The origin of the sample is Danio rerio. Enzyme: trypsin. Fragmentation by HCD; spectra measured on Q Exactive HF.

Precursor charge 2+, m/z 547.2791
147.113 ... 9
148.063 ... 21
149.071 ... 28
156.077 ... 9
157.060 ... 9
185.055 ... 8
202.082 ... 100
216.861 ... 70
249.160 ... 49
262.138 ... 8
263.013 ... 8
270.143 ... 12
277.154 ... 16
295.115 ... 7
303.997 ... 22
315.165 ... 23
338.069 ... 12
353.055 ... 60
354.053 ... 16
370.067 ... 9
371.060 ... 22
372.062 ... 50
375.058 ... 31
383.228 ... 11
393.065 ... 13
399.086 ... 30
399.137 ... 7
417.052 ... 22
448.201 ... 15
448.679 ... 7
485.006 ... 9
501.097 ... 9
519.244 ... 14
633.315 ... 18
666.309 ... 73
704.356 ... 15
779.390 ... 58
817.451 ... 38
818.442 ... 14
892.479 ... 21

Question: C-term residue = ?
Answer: Lysine [K].

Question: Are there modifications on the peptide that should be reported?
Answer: No, there is none to report.

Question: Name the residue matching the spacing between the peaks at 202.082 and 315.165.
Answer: Gap 113.083: leucine or isoleucine (L/I), residue mass 113.084.

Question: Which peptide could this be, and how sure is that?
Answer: SNIIFAGEDK
Est. probability: 0.99
Close rivals: -

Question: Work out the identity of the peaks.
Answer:
- 147.113: y1+
- 185.055: b2-NH3+
- 202.082: b2+
- 262.138: y2+
- 315.165: b3+
- 448.201: y4+
- 519.244: y5+
- 666.309: y6+
- 779.390: y7+
- 892.479: y8+